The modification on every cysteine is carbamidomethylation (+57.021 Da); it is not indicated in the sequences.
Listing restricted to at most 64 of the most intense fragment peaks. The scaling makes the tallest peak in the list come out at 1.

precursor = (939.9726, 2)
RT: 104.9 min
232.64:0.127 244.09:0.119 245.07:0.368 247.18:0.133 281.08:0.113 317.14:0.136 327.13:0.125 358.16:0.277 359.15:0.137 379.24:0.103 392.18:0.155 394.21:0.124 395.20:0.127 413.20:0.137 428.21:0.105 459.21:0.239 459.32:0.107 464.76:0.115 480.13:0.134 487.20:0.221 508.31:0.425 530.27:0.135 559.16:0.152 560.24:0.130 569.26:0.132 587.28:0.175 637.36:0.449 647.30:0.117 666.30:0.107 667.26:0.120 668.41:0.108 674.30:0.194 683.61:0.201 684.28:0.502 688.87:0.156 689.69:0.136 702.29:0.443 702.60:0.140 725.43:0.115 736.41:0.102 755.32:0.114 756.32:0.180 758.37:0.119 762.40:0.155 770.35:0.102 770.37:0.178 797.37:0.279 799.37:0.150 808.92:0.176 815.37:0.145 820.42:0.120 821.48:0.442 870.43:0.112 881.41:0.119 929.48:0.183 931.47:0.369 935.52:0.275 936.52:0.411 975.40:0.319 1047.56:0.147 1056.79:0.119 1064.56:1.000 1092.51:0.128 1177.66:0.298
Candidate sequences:
  DEIENTIENALEYVVK	secure, 99%
Calculated mass: 1877.9258 Da; Intensity explained: 48%; Bonds covered: 9 of 15; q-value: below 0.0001; Protein's organism: Schizosaccharomyces pombe
Fragment annotation: y9 (1064.56), b6-H2O (684.28), y5 (637.36), b6 (702.29), y7 (821.48), y4 (508.31), p-NH3 2+ (931.47), b2 (245.07), y10 (1177.66), b7-H2O (797.37), b3 (358.16), y8 (935.52), a4 (459.21), b4 (487.20), a6 (674.30), y14-H2O 2+ (808.92), b7 (815.37)

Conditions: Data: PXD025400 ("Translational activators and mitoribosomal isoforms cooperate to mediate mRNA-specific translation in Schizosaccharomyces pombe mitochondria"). The sample originates from Schizosaccharomyces pombe 927. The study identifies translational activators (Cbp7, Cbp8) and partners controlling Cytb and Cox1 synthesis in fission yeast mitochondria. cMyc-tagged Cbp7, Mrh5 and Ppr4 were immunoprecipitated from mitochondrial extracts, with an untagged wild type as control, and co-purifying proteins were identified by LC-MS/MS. Sample details: material: mitochondria; extract: anti-cMyc immunoprecipitate. The digesting enzyme was trypsin. The instrument was timsTOF Pro.